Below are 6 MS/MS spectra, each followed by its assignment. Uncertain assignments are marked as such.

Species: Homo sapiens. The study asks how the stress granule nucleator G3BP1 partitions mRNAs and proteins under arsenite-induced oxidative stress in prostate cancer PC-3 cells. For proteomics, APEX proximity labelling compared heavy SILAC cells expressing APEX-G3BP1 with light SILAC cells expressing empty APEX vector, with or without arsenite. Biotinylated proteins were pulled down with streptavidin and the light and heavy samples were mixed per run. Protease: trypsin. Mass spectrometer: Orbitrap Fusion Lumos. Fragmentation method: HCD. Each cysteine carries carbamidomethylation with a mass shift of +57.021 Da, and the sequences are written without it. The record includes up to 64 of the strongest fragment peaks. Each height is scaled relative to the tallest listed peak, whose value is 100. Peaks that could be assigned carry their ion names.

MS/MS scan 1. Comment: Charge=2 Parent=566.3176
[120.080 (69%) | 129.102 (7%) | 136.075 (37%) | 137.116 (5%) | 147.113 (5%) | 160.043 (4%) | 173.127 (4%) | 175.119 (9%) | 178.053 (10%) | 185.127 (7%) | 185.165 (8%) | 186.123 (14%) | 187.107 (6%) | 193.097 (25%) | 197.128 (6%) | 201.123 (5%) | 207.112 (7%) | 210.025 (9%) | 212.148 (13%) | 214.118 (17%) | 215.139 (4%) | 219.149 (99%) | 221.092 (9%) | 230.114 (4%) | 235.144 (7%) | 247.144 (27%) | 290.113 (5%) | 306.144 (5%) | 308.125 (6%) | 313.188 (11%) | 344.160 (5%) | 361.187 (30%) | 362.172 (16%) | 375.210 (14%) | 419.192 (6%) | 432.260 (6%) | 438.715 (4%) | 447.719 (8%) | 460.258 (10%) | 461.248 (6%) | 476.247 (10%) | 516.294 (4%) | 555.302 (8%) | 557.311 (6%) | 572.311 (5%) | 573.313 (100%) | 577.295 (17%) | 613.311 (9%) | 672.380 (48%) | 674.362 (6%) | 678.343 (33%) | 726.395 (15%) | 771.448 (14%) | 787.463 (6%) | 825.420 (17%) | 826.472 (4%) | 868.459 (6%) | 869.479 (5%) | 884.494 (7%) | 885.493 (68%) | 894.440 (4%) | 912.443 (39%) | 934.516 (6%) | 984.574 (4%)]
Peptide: none found
Measured neutral mass: 1130.621 Da

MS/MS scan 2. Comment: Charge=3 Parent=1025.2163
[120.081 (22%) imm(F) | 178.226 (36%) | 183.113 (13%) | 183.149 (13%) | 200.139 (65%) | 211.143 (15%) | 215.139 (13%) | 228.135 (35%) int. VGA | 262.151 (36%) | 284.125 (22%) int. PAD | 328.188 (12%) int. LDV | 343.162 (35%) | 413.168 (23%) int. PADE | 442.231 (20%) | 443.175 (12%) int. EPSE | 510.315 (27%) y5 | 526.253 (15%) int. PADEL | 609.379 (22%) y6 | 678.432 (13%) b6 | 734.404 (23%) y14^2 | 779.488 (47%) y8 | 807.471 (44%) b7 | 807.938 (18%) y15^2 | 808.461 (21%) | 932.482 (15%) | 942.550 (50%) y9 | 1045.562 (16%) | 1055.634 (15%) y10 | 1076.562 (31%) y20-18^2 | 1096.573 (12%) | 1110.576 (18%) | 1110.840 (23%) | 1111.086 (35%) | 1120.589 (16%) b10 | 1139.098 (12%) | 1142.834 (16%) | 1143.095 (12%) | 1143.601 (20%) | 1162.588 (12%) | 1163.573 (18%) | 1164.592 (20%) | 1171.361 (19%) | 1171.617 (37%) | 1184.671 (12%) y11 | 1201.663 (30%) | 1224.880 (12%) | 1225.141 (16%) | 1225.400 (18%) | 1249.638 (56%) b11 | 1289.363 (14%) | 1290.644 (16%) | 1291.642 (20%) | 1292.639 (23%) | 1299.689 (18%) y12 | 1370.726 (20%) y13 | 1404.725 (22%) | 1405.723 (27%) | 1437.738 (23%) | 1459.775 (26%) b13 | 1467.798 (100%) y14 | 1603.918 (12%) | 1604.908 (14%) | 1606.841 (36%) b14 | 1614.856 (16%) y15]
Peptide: K(+8.01)LDVTIEPSEEPLFPADELYGIVGANLK(+8.01)
Chance of being right: 0.99
Modifications: a heavy SILAC label on K1 and a heavy SILAC label on K28 | Formula: C128[13C]12H221N27[15N]4O45 | Error: +0.9 ppm | Matched intensity: 48% | Bond coverage: 14 of 27 | Measured neutral mass: 3072.627 Da

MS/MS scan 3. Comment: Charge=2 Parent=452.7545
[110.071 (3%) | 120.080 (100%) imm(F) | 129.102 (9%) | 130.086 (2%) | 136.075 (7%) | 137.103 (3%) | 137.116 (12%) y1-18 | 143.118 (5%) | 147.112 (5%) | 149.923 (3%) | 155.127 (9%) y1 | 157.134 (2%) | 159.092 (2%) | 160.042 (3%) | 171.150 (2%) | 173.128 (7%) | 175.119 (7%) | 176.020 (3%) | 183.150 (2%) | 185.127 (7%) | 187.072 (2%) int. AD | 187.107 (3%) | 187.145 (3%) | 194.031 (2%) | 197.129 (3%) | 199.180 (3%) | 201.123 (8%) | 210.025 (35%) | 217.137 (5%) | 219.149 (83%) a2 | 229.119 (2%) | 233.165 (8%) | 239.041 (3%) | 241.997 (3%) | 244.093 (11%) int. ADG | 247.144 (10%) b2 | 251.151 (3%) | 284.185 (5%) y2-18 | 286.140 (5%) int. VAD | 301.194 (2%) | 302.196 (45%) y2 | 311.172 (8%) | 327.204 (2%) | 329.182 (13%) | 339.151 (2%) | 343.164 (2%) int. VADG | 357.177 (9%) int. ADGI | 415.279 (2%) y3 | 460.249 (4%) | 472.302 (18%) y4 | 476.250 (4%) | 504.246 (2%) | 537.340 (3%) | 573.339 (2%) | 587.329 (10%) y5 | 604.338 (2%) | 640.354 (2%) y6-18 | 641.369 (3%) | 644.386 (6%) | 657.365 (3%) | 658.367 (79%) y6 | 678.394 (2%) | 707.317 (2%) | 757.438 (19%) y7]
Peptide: FVADGIFK(+8.01)
Chance of being right: 0.99
Modifications: a heavy SILAC label on K8 | Formula: C38[13C]6H65N7[15N]2O11 | Error: -0.1 ppm | Matched intensity: 67% | Bond coverage: 7 of 7 | Measured neutral mass: 903.494 Da

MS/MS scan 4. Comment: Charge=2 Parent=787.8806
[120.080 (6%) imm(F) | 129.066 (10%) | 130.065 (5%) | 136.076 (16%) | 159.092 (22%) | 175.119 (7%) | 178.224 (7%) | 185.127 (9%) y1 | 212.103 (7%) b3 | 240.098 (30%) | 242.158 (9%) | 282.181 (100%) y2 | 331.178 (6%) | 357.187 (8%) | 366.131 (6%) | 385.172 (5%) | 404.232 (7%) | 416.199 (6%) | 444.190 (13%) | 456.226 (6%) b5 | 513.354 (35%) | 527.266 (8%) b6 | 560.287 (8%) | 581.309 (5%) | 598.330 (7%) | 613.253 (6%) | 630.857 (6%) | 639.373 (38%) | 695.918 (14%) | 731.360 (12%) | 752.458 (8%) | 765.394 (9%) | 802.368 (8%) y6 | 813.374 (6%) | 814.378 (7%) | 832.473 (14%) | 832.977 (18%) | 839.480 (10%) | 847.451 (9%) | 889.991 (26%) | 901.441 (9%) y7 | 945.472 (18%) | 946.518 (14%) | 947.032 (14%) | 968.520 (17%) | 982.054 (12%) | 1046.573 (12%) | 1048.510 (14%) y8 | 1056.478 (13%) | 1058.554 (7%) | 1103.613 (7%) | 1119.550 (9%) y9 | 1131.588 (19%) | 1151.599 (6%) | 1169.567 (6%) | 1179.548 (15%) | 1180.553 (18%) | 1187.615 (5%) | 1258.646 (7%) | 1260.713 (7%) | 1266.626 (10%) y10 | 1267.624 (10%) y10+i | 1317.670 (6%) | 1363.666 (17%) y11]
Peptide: GGPPFAFVEFEDPR(+10.01)
Chance of being right: 0.99
Modifications: a heavy SILAC label on R14 | Formula: C68[13C]6H101N13[15N]4O21 | Error: +1.6 ppm | Matched intensity: 26% | Bond coverage: 8 of 13 | Measured neutral mass: 1573.747 Da

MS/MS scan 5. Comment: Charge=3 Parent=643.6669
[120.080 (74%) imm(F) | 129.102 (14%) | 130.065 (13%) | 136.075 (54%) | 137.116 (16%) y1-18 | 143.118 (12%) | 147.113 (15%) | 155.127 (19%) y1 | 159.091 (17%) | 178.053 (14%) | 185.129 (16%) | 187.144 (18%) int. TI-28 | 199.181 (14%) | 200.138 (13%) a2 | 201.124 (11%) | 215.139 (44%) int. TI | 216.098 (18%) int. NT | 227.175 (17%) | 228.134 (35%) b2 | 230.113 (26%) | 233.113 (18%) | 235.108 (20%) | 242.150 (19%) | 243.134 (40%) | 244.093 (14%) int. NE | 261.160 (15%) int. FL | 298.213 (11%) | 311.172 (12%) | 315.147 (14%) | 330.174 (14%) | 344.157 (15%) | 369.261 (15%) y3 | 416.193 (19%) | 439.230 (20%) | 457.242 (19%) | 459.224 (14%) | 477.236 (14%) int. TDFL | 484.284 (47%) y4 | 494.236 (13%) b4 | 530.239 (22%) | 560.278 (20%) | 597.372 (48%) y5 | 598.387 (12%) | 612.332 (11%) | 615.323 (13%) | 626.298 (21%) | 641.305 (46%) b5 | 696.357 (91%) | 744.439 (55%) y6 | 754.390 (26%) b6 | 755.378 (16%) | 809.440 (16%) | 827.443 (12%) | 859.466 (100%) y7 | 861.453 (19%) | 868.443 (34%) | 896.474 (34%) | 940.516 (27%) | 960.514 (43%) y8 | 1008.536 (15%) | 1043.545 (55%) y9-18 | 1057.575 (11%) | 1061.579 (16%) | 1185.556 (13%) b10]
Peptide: LNEHFLNTTDFLDTIK(+8.01)
Chance of being right: 0.99
Modifications: a heavy SILAC label on K16 | Formula: C81[13C]6H133N19[15N]2O28 | Error: +0.9 ppm | Matched intensity: 47% | Bond coverage: 11 of 15 | Measured neutral mass: 1927.979 Da

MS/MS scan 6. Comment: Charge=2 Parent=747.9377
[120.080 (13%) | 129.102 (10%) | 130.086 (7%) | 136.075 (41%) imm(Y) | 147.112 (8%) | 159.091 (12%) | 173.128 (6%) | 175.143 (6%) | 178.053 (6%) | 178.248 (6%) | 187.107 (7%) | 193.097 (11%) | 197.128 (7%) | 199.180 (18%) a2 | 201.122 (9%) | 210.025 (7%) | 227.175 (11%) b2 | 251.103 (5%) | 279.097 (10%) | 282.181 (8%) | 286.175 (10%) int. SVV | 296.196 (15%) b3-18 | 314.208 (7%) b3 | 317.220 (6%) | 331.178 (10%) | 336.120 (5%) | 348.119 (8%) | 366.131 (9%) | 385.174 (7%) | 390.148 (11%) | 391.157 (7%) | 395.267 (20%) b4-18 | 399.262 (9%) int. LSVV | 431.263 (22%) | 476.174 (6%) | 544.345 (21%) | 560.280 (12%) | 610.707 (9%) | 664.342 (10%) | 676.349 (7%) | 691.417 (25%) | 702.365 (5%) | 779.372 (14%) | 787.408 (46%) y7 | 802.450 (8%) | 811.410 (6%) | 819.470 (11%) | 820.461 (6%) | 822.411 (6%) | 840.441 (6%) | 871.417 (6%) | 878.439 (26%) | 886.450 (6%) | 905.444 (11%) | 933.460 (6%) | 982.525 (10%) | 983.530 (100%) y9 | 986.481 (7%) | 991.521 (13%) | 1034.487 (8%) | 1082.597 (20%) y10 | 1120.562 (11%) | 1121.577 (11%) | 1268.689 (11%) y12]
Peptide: LLSVVPVPEGYSVK(+8.01)
Chance of being right: 0.75
Also possible: other 0.25
Measured neutral mass: 1493.861 Da